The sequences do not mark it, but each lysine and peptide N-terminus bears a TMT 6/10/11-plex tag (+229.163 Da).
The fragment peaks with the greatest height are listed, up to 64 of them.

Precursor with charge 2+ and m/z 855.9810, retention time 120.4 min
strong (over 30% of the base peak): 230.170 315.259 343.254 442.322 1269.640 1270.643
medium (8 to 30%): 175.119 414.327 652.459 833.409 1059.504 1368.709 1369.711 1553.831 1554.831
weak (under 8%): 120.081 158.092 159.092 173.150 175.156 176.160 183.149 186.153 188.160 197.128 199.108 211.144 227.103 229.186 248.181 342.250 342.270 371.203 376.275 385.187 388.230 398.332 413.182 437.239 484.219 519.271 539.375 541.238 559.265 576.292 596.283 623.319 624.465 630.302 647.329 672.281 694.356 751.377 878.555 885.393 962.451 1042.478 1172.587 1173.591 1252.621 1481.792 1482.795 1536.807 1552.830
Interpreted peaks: y(1)-NH3+ 158.09 | immonium W 159.09 | y(1)+ 175.12 | internal PL-CO 183.15 | internal VP 197.13 | internal PE-CO 199.11 | internal PL 211.14 | internal PE 227.10 | whole tag 230.17 | a(1)+ 315.26 | b(1)+ 343.25 | y(4)-NH3+ 371.20 | y(4)+ 388.23 | internal PEW 413.18 | a(2)+ 414.33 | internal PLPE 437.24 | b(2)+ 442.32 | internal PEWA 484.22 | y(5)+ 519.27 | b(3)+ 539.38 | internal PEWAG 541.24 | y(6)-NH3+ 559.27 | y(6)+ 576.29 | internal PLPEW 623.32 | a(4)+ 624.47 | y(7)-NH3+ 630.30 | y(7)+ 647.33 | b(4)+ 652.46 | internal PEWAGM 672.28 | internal PLPEWA 694.36 | y(8)+ 833.41 | b(6)+ 878.56 | y(9)+ 962.45 | y(10)-NH3+ 1042.48 | y(10)+ 1059.50 | y(11)+ 1172.59 | y(11)+ 13C 1173.59 | y(12)-NH3+ 1252.62 | y(12)+ 1269.64 | y(12)+ 13C 1270.64 | y(13)+ 1368.71 | y(13)+ 13C 1369.71
Best hit: LVPLPEWAGMGGVR
ID confidence: 99%
Other possibilities: nothing close
Chemical formula: C76[13C]4H128N19[15N]O19S
Monoisotopic mass: 1709.9490 Da
Error: -0.9 ppm
Bond coverage: 11 of 13
Protein: Pyridoxal-dependent decarboxylase domain-containing protein 1 (Dmel\CG1486, Q9VRG8)
Taxon: Drosophila melanogaster
Measured neutral mass: 1709.947 Da
Stretches of unproven order: G11-V13

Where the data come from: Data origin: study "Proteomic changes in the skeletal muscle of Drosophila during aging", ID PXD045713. Sample: Drosophila melanogaster. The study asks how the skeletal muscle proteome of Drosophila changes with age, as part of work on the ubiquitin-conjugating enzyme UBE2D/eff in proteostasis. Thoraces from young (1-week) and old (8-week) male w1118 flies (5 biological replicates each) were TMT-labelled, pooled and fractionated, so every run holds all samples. Sample details: run type: fraction series; strain: w1118; material: thorax (skeletal muscle), male; mixed conditions: age 1 week and 8 weeks; fraction: 13. The proteins underwent trypsin digestion. Fragmentation by HCD; spectra measured on Orbitrap Fusion.